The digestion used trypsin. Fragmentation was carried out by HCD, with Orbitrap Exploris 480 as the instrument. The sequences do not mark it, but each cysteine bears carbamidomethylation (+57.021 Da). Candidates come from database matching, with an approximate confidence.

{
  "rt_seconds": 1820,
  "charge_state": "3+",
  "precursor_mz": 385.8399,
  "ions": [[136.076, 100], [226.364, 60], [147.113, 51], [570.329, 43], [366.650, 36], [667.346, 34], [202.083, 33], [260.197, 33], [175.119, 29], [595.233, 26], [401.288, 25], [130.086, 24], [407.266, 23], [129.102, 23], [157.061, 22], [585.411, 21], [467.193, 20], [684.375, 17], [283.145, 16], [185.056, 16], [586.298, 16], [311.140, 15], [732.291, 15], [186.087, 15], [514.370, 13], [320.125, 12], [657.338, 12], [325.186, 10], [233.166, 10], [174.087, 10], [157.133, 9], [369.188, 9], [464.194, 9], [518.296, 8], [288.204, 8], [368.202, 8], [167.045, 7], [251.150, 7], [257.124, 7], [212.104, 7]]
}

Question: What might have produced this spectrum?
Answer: YFLHMCER [secure]

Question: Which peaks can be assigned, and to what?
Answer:
136.076,immonium Y
366.650,y5^2+
175.119,y1
595.233,y4
283.145,a2
311.140,b2
732.291,y5
464.194,y3

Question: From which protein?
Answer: Protein FAM83G (FAM83G, A6ND36), residues 214 to 221.

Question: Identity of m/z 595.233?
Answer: Assignment for m/z 595.233: y4, i.e. the last 4 residues (MCER), charge 1+.

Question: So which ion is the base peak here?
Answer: The peak at m/z 136.076 is the ion immonium Y, which here means the immonium ion of tyrosine.